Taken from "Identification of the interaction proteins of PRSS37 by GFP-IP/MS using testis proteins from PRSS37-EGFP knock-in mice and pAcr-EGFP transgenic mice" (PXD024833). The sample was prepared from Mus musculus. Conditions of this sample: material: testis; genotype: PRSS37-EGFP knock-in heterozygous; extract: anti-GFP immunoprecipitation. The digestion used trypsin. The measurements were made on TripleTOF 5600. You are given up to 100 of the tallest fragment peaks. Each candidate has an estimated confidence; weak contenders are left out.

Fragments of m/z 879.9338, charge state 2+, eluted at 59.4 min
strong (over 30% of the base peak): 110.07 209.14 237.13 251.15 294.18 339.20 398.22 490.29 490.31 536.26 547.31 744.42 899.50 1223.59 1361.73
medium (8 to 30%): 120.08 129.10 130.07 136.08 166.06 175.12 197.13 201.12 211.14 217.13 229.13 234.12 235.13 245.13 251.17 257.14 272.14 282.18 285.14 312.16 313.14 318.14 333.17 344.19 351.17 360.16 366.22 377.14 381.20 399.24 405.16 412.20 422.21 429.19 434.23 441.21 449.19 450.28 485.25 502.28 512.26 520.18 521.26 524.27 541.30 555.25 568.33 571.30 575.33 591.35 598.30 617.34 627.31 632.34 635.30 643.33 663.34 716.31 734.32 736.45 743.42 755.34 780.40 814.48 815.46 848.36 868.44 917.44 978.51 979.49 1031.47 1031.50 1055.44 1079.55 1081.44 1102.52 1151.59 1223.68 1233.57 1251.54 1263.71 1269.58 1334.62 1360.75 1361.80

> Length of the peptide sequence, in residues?
15 residues.

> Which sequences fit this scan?
HVNANPFC[Carbamidomethyl]DLTPVFK (0.99)

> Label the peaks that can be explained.
110.07 → immonium H
120.08 → immonium F
129.10 → y1-H2O
209.14 → a2
237.13 → b2
294.18 → y2
333.17 → b3-H2O
344.19 → internal PVF
405.16 → internal PFC[Carbamidomethyl]
422.21 → b4
490.31 → y4
536.26 → b5
591.35 → y5
635.30 → b11 2+
734.32 → internal PFC[Carbamidomethyl]DLT
979.49 → y8
1055.44 → b9
1223.59 → y10
1251.54 → b11-H2O
1269.58 → b11

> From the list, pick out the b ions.
b2, b4, b5, b9 and b11.